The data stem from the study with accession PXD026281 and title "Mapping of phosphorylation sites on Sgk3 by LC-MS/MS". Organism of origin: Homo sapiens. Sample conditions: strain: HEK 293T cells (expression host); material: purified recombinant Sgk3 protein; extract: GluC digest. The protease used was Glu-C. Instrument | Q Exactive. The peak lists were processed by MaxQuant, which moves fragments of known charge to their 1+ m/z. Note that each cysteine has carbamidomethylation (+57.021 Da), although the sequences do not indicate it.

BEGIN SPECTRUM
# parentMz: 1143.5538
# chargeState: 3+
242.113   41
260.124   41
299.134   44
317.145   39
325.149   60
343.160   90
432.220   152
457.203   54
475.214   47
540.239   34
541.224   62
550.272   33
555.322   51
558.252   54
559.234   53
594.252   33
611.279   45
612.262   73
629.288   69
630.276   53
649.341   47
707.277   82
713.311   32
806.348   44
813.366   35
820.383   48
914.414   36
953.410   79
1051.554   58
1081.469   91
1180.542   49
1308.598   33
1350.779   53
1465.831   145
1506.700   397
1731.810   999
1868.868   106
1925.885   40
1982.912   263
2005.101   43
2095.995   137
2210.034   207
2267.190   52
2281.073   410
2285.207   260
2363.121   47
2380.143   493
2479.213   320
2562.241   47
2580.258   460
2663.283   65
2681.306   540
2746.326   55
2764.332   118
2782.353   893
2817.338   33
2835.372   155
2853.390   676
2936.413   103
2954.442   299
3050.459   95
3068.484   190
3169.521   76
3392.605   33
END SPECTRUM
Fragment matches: 432.220 y3 | 707.277 y5 | 806.348 y6 | 953.410 y7 | 1081.469 y8 | 1180.542 y9 | 1308.598 y10 | 1506.700 y12 | 1731.810 y14 | 1868.868 y15 | 1925.885 y16 | 1982.912 y17 | 2095.995 y18 | 2210.034 y19 | 2281.073 y20 | 2380.143 y21 | 2479.213 y22 | 2580.258 y23 | 2681.306 y24 | 2782.353 y25 | 2853.390 y26 | 2954.442 y27 | 3068.484 y28 | 3169.521 y29 | 260.124 b3 | 475.214 b5 | 2363.121 y21-NH3 | 2562.241 y23-H2O | 2663.283 y24-H2O | 2764.332 y25-H2O | 2835.372 y26-H2O | 2936.413 y27-H2O | 3050.459 y28-H2O | 242.113 b3-H2O | 343.160 b4-H2O | 457.203 b5-H2O | 558.252 b6-H2O | 559.234 b6-NH3 | 629.288 b7-H2O | 630.276 b7-NH3 | 299.134 int. TTN-H2O | 317.145 int. TTN
Top candidate: TGTTNTATTTVVANLGGHPQPTQVQFVCDRQE - 99%
PTMs: only the fixed ones
Precursor mass error: -0.9 ppm
Intensity explained: 86%
Bond coverage: 24 of 31
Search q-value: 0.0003
Source protein: Host cell factor 1 (HCFC1, P51610)
Species: Homo sapiens
Residues whose order the peaks leave open: T1-T3, P19-Q20, P21-T22, C28-D29, R30-E32